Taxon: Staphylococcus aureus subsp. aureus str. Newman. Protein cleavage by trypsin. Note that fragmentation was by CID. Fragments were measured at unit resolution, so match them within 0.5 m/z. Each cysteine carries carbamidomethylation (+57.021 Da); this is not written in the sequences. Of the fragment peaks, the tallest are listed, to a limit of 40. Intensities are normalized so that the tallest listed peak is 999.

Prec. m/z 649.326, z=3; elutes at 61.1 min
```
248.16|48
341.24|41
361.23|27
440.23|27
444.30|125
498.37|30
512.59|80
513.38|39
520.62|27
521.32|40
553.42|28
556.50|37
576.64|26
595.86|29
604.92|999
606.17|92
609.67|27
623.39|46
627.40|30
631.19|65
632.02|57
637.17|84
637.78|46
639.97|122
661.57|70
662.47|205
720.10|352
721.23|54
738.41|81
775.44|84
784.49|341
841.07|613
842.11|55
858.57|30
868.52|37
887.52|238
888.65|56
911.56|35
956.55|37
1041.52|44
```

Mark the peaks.
498.37 is y4; 661.57 is y5; 887.52 is y7; 444.30 is y7++; 556.50 is y9++; 604.92 is y10++; 662.47 is y11++; 720.10 is y12++; 784.49 is y13++; 841.07 is y14++; 623.39 is b5; 738.41 is b6; 775.44 is y13-H2O++; 248.16 is b2-H2O; 1041.52 is b9-H2O; 606.17 is b5-NH3 or y15+++; 888.65 is y7 13C

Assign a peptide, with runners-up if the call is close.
{"EK[Label:13C(6)15N(2)]IEDDPSHPEYIVTR[Label:13C(6)15N(4)]": "99%"}

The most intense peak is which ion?
That peak, m/z 604.92, is y10++: the last 10 residues (PSHPEYIVTR), charge 2+.

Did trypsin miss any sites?
Missed cleavages: none.